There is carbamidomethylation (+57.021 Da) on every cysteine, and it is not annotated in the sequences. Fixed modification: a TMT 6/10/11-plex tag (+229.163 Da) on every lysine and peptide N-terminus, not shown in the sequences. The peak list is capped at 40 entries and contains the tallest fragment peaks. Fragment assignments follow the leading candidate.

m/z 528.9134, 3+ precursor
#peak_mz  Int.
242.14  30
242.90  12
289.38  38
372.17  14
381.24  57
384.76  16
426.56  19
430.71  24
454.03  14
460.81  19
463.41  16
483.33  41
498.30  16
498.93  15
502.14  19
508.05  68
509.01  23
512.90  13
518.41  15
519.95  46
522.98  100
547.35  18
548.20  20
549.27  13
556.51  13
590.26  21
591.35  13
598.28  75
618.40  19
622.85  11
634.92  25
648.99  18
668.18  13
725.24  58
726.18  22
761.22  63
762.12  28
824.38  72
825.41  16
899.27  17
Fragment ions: y(3) +GGR (289.38); y(5) +GH (483.33); y(5)++ (242.14); y(6) +D (598.28); y(7) +Y (761.22); y(7)++ (381.24); y(8)++ +V (430.71); b(2) +MF (508.05); b(3) +C (668.18); b(4) +G (725.24); b(5) +V (824.38); b(9)++ (648.99); parent-H2O+++ (522.98); b(2) 13C (509.01); b(4) 13C (726.18); y(7) 13C (762.12); b(5) 13C (825.41)
Sequence: MFCGVYDGHGGR 99%
Elemental formula: C65[13C]4H102N19[15N]O19S2; Calculated mass: 1583.7176 Da; Mass error: +0.5 ppm; Matched intensity: 65%; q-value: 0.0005; Source protein: PPM-type phosphatase domain-containing protein (PAPYR_430, A0ABQ8UVP2); Taxon: Paratrimastix pyriformis; Precursor neutral mass: 1583.718 Da; Cleavage: one end was not made by the enzyme

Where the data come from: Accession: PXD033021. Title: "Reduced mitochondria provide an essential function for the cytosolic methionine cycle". Sample from Paratrimastix pyriformis. The sample: material: cells; tmt channels: differential centrifugation subcellular fractions (LOPIT). Proteolytic enzyme: trypsin. The measurements used Orbitrap Fusion as the mass spectrometer and CID for fragmentation. Low-resolution MS/MS; allow 0.5 m/z on fragment masses.